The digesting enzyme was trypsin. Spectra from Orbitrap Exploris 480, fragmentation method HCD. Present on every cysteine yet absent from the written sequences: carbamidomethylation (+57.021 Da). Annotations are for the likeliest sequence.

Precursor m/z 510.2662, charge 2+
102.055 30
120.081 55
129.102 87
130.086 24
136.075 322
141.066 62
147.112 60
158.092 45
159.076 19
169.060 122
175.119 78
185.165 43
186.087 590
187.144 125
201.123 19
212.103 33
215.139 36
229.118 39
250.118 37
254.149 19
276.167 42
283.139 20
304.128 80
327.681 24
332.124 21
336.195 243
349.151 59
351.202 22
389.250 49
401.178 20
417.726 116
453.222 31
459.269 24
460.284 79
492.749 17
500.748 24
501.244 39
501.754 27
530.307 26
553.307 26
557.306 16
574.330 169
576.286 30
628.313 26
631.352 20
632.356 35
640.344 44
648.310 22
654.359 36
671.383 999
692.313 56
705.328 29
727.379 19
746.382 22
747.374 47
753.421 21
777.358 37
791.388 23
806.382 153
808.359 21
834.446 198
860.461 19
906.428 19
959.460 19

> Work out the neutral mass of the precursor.
The calculation (m/z − 1.00728) × 2 returns 1018.518 Da.

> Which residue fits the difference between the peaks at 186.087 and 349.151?
With a residue mass of 163.063, tyrosine (Y) matches the gap of 163.064.

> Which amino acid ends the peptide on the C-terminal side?
Arginine (R)

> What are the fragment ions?
y1: 175.119
y2: 276.167
y3: 389.250
y4: 460.284
y5: 574.330
y6: 671.383
y6(2+): 336.195
y7: 834.446
y7(2+): 417.726
b2: 186.087
b3: 349.151
y5-17: 557.306
y6-17: 654.359
y6-17(2+): 327.681
b2-17: 169.060
b3-17: 332.124
a2: 158.092
parent-17(2+): 501.754
int IT-28: 187.144
int PN: 212.103
int IT: 215.139
int PNA: 283.139
immonium Y: 136.075

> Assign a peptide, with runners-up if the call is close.
ANYPNAITR
Estimated confidence: 0.99
Probable second peptide in the scan: SREQFELSSYKR, 3+, precursor 510.59. Ions: b4 501.244, y4 553.307, y5 640.344, b5 648.310, y6 753.421